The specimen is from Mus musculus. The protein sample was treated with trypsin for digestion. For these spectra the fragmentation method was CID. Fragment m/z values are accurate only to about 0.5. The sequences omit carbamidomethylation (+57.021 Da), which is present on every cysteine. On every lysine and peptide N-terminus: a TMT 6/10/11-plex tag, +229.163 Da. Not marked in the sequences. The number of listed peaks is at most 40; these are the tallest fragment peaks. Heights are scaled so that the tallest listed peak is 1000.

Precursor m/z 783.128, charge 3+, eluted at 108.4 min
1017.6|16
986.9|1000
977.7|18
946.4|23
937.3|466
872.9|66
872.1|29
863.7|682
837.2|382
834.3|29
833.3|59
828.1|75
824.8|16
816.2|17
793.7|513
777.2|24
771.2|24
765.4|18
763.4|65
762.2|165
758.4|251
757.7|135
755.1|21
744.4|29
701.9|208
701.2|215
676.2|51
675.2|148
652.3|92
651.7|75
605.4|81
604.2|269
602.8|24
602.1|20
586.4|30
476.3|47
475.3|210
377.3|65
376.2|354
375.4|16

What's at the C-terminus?
Lysine [K].

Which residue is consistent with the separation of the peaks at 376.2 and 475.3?
The peaks are 99.1 apart, matching valine (V) with residue mass 99.1.

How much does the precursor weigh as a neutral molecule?
Neutral mass = 3 × (m/z − 1.00728) = 2346.362 Da.

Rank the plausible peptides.
- FPAPLYVGEVVLASAEVK | 99%

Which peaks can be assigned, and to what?
- 376.2: y1
- 475.3: y2
- 476.3: y2 13C
- 586.4: y3-H2O
- 604.2: y3
- 605.4: y3 13C
- 652.3: b10(2+)
- 675.2: y4
- 676.2: y4 13C
- 701.2: b11(2+)
- 744.4: y5-H2O
- 758.4: b12(2+)
- 762.2: y5
- 763.4: y5 13C
- 777.2: precursor-H2O(3+)
- 793.7: b13(2+)
- 828.1: b14-H2O(2+)
- 833.3: y6
- 834.3: y6 13C
- 837.2: b14(2+)
- 863.7: b15-H2O(2+)
- 937.3: y16(2+) or b16(2+)
- 946.4: y7
- 986.9: b17(2+)

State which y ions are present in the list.
y1, y2, y3, y4, y5, y6 and y7.

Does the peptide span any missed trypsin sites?
No missed sites.

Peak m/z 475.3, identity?
m/z 475.3 is due to y2, that is, the last 2 residues (VK), charge 1+.